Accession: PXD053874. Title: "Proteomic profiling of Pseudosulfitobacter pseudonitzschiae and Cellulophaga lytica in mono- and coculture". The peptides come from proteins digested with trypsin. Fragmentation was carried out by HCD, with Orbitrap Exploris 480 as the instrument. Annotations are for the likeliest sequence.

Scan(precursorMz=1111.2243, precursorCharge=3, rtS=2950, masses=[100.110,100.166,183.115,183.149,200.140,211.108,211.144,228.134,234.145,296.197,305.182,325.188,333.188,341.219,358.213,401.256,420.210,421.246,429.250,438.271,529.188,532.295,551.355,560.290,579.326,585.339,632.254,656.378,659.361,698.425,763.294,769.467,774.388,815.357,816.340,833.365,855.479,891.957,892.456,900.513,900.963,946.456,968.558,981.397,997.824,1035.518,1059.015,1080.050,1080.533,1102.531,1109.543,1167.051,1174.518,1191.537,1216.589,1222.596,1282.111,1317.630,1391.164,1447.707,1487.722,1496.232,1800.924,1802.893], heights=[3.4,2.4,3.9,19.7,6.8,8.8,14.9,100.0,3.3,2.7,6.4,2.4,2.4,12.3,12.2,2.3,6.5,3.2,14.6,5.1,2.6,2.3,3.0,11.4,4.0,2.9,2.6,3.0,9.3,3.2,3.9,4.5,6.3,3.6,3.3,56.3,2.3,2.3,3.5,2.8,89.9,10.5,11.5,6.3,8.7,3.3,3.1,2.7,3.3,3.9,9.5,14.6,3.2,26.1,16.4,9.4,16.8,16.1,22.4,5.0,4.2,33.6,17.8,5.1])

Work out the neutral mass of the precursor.
That works out to 3330.651 Da: (m/z − 1.00728) × 3.

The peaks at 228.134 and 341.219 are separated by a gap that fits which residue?
Between the peaks lies a gap of 113.085, matching leucine or isoleucine (L/I), for which the residue mass is 113.084.

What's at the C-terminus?
Lysine (K).

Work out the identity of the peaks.
234.15 [y(2)], 305.18 [y(3)], 420.21 [y(4)], 833.37 [y(8)], 946.46 [y(9)], 1222.60 [y(11)], 774.39 [y(14)++], 1800.92 [y(16)], 900.96 [y(16)++], 1059.02 [y(19)++], 1109.54 [y(20)++], 1167.05 [y(21)++], 1216.59 [y(22)++], 1282.11 [y(23)++], 1317.63 [y(24)++], 1391.16 [y(25)++], 1447.71 [y(26)++], 1496.23 [y(27)++], 997.82 [y(27)+++], 1035.52 [y(28)+++], 228.13 [b(2)], 341.22 [b(3)], 438.27 [b(4)], 551.36 [b(5)], 698.43 [b(6)], 769.47 [b(7)], 900.51 [b(8)], 632.25 [y(6)-NH3], 815.36 [y(8)-H2O], 816.34 [y(8)-NH3], 891.96 [y(16)-H2O++], 892.46 [y(16)-NH3++], 1487.72 [y(27)-NH3++], 211.11 [b(2)-NH3], 421.25 [b(4)-NH3], 200.14 [a(2)], 183.15 [int IP-CO], 211.14 [int IP], 325.19 [int NIP], 358.21 [int PIF], 429.25 [int PIFA], 529.19 [int PSNDD], 560.29 [int PIFAM], 579.33 [int PRPID], 659.36 [int PIFAMV]

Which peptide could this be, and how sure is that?
LNIPIFAMVDTNSDPRPIDYIIPSNDDASK (99%)